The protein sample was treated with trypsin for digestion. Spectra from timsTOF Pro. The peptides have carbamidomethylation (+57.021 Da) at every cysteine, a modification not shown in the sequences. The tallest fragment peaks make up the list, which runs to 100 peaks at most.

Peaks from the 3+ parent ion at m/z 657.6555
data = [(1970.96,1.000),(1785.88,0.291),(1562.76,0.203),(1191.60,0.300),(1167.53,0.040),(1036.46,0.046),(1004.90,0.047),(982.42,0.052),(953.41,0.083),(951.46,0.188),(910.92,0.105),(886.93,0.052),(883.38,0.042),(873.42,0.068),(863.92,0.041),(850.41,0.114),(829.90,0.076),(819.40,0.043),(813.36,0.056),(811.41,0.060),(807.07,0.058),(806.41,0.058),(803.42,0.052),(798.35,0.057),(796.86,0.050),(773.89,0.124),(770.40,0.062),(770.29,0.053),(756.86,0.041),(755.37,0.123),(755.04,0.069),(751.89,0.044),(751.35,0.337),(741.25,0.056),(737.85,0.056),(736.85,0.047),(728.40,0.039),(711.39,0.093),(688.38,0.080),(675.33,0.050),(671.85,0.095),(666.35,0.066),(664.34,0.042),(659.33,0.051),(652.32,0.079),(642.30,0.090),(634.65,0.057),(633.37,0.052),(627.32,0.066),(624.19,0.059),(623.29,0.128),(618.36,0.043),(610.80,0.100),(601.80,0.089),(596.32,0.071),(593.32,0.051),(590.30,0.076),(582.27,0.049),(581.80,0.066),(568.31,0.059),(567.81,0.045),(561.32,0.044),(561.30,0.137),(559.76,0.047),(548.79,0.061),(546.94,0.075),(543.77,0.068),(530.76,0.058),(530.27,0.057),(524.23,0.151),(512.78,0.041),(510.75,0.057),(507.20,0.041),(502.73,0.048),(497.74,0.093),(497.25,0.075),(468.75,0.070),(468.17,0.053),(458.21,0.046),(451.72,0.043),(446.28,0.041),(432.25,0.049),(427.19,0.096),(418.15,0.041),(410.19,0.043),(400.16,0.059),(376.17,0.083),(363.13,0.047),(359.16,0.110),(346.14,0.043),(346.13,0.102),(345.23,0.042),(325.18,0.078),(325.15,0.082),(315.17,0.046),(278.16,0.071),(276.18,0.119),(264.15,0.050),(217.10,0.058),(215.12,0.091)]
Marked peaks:
y(2) 278.16
y(4) 524.23
y(5) 623.29
y(6) 751.35
y(6) 2+ 376.17
y(7) 850.41
y(8) 951.46
y(10) 1167.53
y(14) 2+ 819.40
b(5) 561.30
b(11) 2+ 610.80
b(14) 1562.76
y(4)-NH3 507.20
Potential peptides:
* ADFKVDQDTTVQVDMMK, 0.90
Modifications: none | Elemental formula: C83H135N21O30S2 | Monoisotopic mass: 1969.9125 Da | Error: +16.3 ppm | Explained intensity: 19% | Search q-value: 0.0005 | Precursor neutral mass: 1969.945 Da | Order not shown by the fragments: A1-F3, K4-V5, D6-Q7, D8-T9, M16-K17